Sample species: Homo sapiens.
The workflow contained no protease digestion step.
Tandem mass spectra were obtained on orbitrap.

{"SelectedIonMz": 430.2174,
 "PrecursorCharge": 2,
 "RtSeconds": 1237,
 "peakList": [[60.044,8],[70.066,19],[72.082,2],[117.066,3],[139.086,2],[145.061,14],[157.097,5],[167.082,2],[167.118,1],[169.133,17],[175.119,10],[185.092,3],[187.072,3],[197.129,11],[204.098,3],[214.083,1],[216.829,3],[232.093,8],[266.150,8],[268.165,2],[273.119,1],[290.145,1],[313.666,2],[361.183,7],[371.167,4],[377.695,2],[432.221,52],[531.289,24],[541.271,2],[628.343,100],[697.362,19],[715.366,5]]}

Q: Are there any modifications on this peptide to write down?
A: No modifications to list.

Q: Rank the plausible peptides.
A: SGSPVAADR
Confidence in the match: almost certain
Could also be: nothing close

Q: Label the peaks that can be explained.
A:
60.044	a1
70.066	imm. P
72.082	imm. V
117.066	a2
145.061	b2
157.097	internal SP-CO
167.082	internal SP-H2O
169.133	internal PV-CO
175.119	y1
185.092	internal SP
187.072	internal AD
197.129	internal PV
204.098	a3
214.083	b3-H2O
232.093	b3
266.150	y5(2+)
268.165	internal PVA
273.119	y2-NH3
290.145	y2
361.183	y3
377.695	y8-H2O(2+)
432.221	y4
531.289	y5
628.343	y6
697.362	y7-H2O

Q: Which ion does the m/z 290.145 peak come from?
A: The ion at m/z 290.145 is y2, corresponding to the last 2 residues (DR), charge 1+.

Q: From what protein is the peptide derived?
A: Folliculin (FLCN, Q8NFG4), residues 469 to 477.

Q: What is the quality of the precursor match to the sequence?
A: Taking 430.2170 as the calculated m/z, the error equals +0.8 ppm.

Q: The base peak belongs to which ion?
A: What appears at m/z 628.343 is y6, namely the last 6 residues (PVAADR), charge 1+.